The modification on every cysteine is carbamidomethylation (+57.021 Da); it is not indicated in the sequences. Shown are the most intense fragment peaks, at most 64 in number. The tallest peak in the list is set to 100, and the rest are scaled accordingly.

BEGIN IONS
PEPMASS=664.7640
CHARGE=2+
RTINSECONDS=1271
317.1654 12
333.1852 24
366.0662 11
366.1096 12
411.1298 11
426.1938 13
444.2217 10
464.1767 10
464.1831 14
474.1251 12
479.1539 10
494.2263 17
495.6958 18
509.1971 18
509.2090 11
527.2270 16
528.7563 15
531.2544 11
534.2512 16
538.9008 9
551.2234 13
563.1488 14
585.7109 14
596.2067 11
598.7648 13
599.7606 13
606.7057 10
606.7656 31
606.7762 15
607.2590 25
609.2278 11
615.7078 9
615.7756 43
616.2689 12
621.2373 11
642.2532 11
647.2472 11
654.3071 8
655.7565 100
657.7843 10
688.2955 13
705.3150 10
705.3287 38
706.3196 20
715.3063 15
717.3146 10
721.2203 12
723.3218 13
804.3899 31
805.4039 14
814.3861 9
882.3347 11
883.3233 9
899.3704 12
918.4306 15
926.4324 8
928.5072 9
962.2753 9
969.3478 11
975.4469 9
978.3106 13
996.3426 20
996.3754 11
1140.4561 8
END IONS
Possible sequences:
- QDS(ph)NVNEEWK | 99%
Elemental formula: C52H78N15O24P
Intensity explained: 29%
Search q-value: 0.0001
Protein: Phosphoinositide 3-kinase regulatory subunit 4 (PIK3R4, Q99570)
Residues: 851-860
Fragment ions:
444.2217	y(3)-H2O
494.2263	y(8)-H3PO4^2
615.7756	prec-H3PO4^2
655.7565	prec-H2O^2
688.2955	y(5)-NH3
705.3150	y(5)
721.2203	b(6)-NH3
804.3899	y(6)
918.4306	y(7)
978.3106	b(8)-H2O
996.3426	b(8)

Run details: Taxon: Homo sapiens. Experimental condition: strain: HEK293T; material: cell lysate; extract: TiO2 phosphopeptide enrichment; genotype: GFP only (control). enzyme=trypsin.